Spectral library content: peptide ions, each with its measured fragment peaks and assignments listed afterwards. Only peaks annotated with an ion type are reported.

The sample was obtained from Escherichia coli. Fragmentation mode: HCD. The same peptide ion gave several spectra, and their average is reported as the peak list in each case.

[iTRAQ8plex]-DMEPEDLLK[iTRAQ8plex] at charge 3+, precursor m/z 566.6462
102.0559:0.20 "E immonium"
104.0538:0.55 "M immonium"
305.2105:0.17 "tag ion"
342.1316:0.72 "internal-PED"
420.2387:0.72 "b1"
451.3177:1.00 "y1"
551.2807:0.35 "b2"
564.4028:0.43 "y2"
652.3284:0.20 "a3"
680.3238:0.91 "b3"
1021.4475:0.48 "b6"
Match probability: 0.99

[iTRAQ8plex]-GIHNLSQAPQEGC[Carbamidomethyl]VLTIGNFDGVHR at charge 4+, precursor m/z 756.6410
101.0720:0.26 "Q immonium"
110.0724:1.00 "H immonium"
133.0441:0.25 "C(cam) immonium"
175.1203:0.68 "y1"
226.1202:0.61 "y4-17(2+)"
305.2121:0.24 "tag ion"
306.6925:0.23 "b3(2+)"
355.1633:0.33 "internal-PQE"
362.2325:0.20 "b1"
363.7152:0.49 "b4(2+)"
412.1859:0.25 "internal-PQEG"
420.2543:0.23 "b5(2+)"
468.2723:0.64 "y4"
475.3185:0.32 "b2"
518.7982:0.30 "b7-18(2+)"
527.8053:0.32 "b7(2+)"
563.3226:0.77 "b8(2+)"
583.3021:0.20 "y5"
675.8786:0.23 "b10(2+)"
901.4367:0.72 "y8"
1014.5181:0.27 "y9"
1115.5677:0.39 "y10"
1125.6409:0.49 "b8"
1228.6458:0.22 "y11"
Match probability: 0.99

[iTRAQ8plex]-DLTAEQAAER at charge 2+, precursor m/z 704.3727
102.0558:0.12 "E immonium"
158.0932:0.16 "y1-17"
175.1197:0.97 "y1"
305.2104:0.22 "tag ion"
420.2381:1.00 "b1"
533.3214:0.14 "b2"
574.2971:0.24 "y5"
774.3768:0.15 "y7"
834.4563:0.17 "b5"
875.4258:0.27 "y8"
988.5092:0.56 "y9"
Match probability: 0.99